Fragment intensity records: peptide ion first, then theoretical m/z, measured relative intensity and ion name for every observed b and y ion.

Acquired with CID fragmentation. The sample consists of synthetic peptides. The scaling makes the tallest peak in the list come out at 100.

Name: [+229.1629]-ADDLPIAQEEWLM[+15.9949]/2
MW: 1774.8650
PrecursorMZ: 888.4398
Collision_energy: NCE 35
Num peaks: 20
279.137 12 y2
301.207 4 b1
416.234 4 b2
465.217 16 y3
531.261 17 b3
594.259 9 y4
644.345 100 b4
723.302 29 y5
741.398 6 b5
851.360 32 y6
854.482 88 b6
922.398 42 y7
925.519 39 b7
1053.578 58 b8
1132.534 65 y9
1182.620 23 b9
1245.618 4 y10
1311.663 61 b10
1497.742 35 b11
1610.826 4 b12

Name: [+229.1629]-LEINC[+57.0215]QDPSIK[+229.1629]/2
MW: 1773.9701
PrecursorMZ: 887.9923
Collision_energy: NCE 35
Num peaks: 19
343.254 3 b1
376.276 12 y1
472.297 8 b2
489.360 3 y2
576.392 2 y3
585.381 5 b3
673.445 100 y4
699.424 4 b4
788.472 4 y5
859.455 3 b5
916.530 1 y6
987.513 10 b6
1076.561 2 y7
1102.540 87 b7
1190.604 6 y8
1286.625 2 b9
1303.688 3 y9
1399.709 6 b10
1432.730 3 y10

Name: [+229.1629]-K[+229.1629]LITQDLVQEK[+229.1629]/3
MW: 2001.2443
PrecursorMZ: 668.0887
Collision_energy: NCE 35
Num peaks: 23
294.218 2 b1++
350.760 5 b2++
376.276 11 y1
407.302 11 b3++
457.826 6 b4++
505.318 15 y2
521.855 6 b5++
579.368 100 b6++
587.428 2 b1
633.377 32 y3
635.910 43 b7++
685.445 22 b8++
732.445 17 y4
749.474 11 b9++
813.995 9 b10++
845.529 14 y5
914.644 4 b4
960.556 4 y6
1088.615 1 y7
1157.729 2 b6
1189.663 3 y8
1270.813 1 b7
1369.882 2 b8

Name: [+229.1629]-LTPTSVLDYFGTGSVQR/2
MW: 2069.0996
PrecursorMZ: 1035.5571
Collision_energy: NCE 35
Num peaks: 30
343.254 12 b1
426.222 1 y8++
444.302 23 b2
489.278 2 y4
546.299 4 y5
642.402 5 b4
647.347 2 y6
704.369 10 y7
714.859 1 y13++
729.434 7 b5
828.503 11 b6
851.437 8 y8
864.434 1 y16++
941.587 9 b7
1014.500 100 y9
1056.614 54 b8
1129.527 12 y10
1219.677 8 b9
1242.611 15 y11
1341.680 6 y12
1366.746 8 b10
1423.767 2 b11
1428.712 6 y13
1524.815 2 b12
1529.759 3 y14
1581.836 2 b13
1626.812 53 y15
1727.860 20 y16
1767.937 1 b15
1895.995 3 b16

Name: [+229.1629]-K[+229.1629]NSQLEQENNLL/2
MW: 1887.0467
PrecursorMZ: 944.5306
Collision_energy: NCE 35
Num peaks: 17
579.848 11 b6++
587.428 7 b1
643.877 15 b7++
701.471 5 b2
708.398 21 b8++
730.373 2 y6
765.420 29 b9++
788.503 3 b3
822.441 100 b10++
859.416 1 y7
878.983 74 b11++
916.562 12 b4
1029.646 14 b5
1158.688 23 b6
1286.747 9 b7
1415.789 6 b8
1529.832 2 b9

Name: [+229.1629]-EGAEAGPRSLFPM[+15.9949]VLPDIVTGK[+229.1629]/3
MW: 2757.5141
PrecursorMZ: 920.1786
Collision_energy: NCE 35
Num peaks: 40
359.213 5 b1
376.276 11 y1
433.297 16 y2
479.792 5 y7++
487.271 3 b3
534.345 29 y3
536.334 5 y8++
599.325 3 b10++
616.314 13 b4
633.413 18 y4
659.386 8 y10++
672.859 18 b11++
687.351 5 b5
707.912 5 y11++
721.385 5 b12++
744.373 5 b6
746.497 37 y5
794.903 18 b13++
844.437 39 b14++
861.524 8 y6
881.505 3 y14++
900.979 95 b15++
958.577 100 y7
959.555 50 y15++
1007.019 42 b17++
1008.082 24 y16++
1036.592 3 y17++
1063.561 16 b18++
1071.661 16 y8
1113.095 13 b19++
1136.632 3 y19++
1163.619 5 b20++
1170.729 5 y9
1172.151 3 y20++
1192.130 3 b21++
1197.642 5 b10
1200.661 11 y21++
1344.711 13 b11
1414.818 5 y11
1800.952 3 b15

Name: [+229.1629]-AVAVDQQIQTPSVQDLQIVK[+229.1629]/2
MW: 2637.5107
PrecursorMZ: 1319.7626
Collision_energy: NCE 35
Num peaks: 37
376.276 6 y1
400.276 6 b2
471.313 10 b3
475.344 10 y2
570.381 14 b4
588.428 8 y3
685.408 58 b5
716.487 7 y4
813.467 17 b6
829.571 29 y5
849.504 1 y13++
913.533 7 y14++
941.525 42 b7
944.598 9 y6
977.562 1 y15++
1035.076 3 y16++
1054.609 46 b8
1072.656 20 y7
1084.610 1 y17++
1120.128 2 y18++
1169.663 1 y19++
1171.725 4 y8
1182.668 47 b9
1258.757 11 y9
1283.716 50 b10
1355.810 100 y10
1380.768 2 b11
1456.857 32 y11
1467.800 3 b12
1566.869 12 b13
1584.916 17 y12
1694.927 3 b14
1698.000 15 y13
1809.954 11 b15
1826.058 4 y14
1923.038 4 b16
1954.117 13 y15

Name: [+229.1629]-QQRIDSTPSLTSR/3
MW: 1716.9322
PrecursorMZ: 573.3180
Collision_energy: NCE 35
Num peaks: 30
175.119 3 y1
262.151 1 y2
321.698 13 b3++
330.687 7 y6++
358.229 7 b1
363.199 2 y3
378.240 3 b4++
381.211 1 y7++
435.753 100 b5++
476.283 3 y4
479.269 9 b6++
486.287 6 b2
529.793 7 b7++
538.783 1 y10++
563.315 9 y5
616.833 1 y11++
621.836 9 b9++
642.388 3 b3
660.367 30 y6
678.378 14 b10++
680.863 3 y12++
728.901 12 b11++
755.473 1 b4
761.415 7 y7
772.418 12 b12++
848.447 51 y8
870.500 1 b5
963.474 3 y9
1058.579 2 b7
1076.558 2 y10

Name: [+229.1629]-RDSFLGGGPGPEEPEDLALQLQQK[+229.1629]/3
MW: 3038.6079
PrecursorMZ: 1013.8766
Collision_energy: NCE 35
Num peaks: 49
376.276 9 y1
386.271 1 b1
453.256 2 b6++
481.766 1 b7++
501.298 7 b2
504.334 13 y2
510.277 2 b8++
558.804 2 b9++
587.314 3 b10++
588.330 1 b3
632.393 19 y3
635.841 3 b11++
700.362 23 b12++
735.399 2 b4
745.477 27 y4
756.435 5 y11++
764.883 50 b13++
813.410 2 b14++
820.956 1 y12++
848.483 6 b5
873.536 26 y5
877.931 10 b15++
905.504 4 b6
934.004 1 y14++
935.444 100 b16++
962.526 7 b7
986.620 18 y6
991.987 17 b17++
1019.547 5 b8
1027.505 23 b18++
1039.552 3 y17++
1057.657 14 y7
1068.063 2 y18++
1084.047 27 b19++
1096.573 3 y19++
1148.076 43 b20++
1153.115 4 y20++
1170.741 27 y8
1173.621 5 b10
1204.618 20 b21++
1268.648 19 b22++
1270.674 5 b11
1285.768 5 y9
1332.677 12 b23++
1399.717 4 b12
1511.863 19 y11
1528.759 9 b13
1640.906 3 y12
1869.882 2 b16

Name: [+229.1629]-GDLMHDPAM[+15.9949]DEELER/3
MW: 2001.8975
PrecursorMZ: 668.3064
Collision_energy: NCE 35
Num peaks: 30
304.162 1 y2
392.205 16 b5++
402.219 14 b2
417.246 5 y3
449.718 100 b6++
469.200 1 y7++
498.245 6 b7++
504.719 1 y8++
515.303 10 b3
533.763 12 b8++
546.288 7 y4
553.245 45 y9++
607.281 8 b9++
610.759 13 y10++
646.343 94 b4
675.331 9 y5
679.288 4 y11++
729.316 5 b11++
744.808 2 y12++
783.402 16 b5
790.358 10 y6
793.837 6 b12++
801.350 11 y13++
850.379 4 b13++
898.429 33 b6
914.900 13 b14++
937.393 9 y7
1008.430 3 y8
1105.483 41 y9
1220.510 7 y10

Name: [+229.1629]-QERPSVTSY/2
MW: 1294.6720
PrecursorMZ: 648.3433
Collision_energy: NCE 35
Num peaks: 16
269.113 17 y2
358.229 24 b1
370.161 3 y3
405.211 10 y7++
414.232 14 b5++
463.766 14 b6++
487.271 59 b2
514.290 48 b7++
557.806 100 b8++
653.314 7 y6
809.415 59 y7
827.457 3 b5
926.526 14 b6
938.458 31 y8
1027.573 14 b7
1114.605 7 b8

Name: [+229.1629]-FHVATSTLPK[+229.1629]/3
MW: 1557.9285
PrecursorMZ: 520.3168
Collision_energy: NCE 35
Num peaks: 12
237.168 6 y2++
342.705 3 b4++
376.276 2 y1
393.229 8 b5++
436.745 3 b6++
473.328 100 y2
487.269 12 b7++
543.811 21 b8++
586.413 6 y3
684.403 2 b4
687.460 2 y4
1086.615 1 b8

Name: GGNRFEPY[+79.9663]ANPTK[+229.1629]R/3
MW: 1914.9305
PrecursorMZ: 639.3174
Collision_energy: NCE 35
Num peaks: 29
229.093 1 b3
266.635 3 b5++
317.216 2 y3++
331.156 2 b6++
365.742 30 y4++
379.683 11 b7++
385.194 12 b4
422.764 4 y5++
458.282 6 y6++
501.197 5 b8++
532.263 24 b5
536.716 11 b9++
579.797 40 y7++
593.737 14 b10++
628.323 100 y8++
633.424 15 y3
661.305 44 b6
692.788 3 b12++
730.477 7 y4
758.358 40 b7
766.379 18 y10++
844.520 4 y5
871.417 14 b13++
901.451 3 y12++
915.557 2 y6
1001.388 2 b8
1072.425 3 b9
1158.587 3 y7
1186.468 8 b10